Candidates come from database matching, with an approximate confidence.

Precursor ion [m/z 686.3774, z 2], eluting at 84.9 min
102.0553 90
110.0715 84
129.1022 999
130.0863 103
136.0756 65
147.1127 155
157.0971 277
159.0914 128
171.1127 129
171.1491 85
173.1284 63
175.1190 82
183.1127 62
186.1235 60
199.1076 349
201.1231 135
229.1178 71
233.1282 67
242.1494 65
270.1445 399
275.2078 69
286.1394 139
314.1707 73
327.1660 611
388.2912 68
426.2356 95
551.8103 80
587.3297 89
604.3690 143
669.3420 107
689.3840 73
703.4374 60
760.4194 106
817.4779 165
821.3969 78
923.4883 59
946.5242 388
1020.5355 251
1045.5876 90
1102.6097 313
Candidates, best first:
- [+27.9949]-GLAGVENVSELKK 0.90
Modifications: formylation on the N-terminus
Monoisotopic mass: 1370.7405 Da
Intensity explained: 78%
Cleavages seen: 10 of 12
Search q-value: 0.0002
Protein match: Glycogen phosphorylase, muscle form (Pygm, Q9WUB3)
Residues: 18-30
Protein's organism: Mus musculus
Order not shown by the fragments: G1-L2, S9-E10
Ions assigned: {"147.11": "y1+", "275.21": "y2+", "388.29": "y3+", "604.37": "y5+", "703.44": "y6+", "817.48": "y7+", "946.52": "y8+", "1045.59": "y9+", "1102.61": "y10+", "551.81": "y10++", "587.33": "y11++", "199.11": "b2+", "270.14": "b3+", "327.17": "b4+", "426.24": "b5+", "129.10": "y1-H2O+", "130.09": "y1-NH3+", "171.11": "a2+", "242.15": "a3+", "157.10": "internal GV", "201.12": "internal VE-CO", "229.12": "internal VE", "286.14": "internal GVE", "102.06": "E immonium"}

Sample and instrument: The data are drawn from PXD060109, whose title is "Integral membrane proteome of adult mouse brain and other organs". Taxonomy: Mus musculus. Recorded for this sample: genotype: wild type; material: skeletal muscle; extract: integral membrane fraction (carbonate-extracted); time: adult. Digested with trypsin.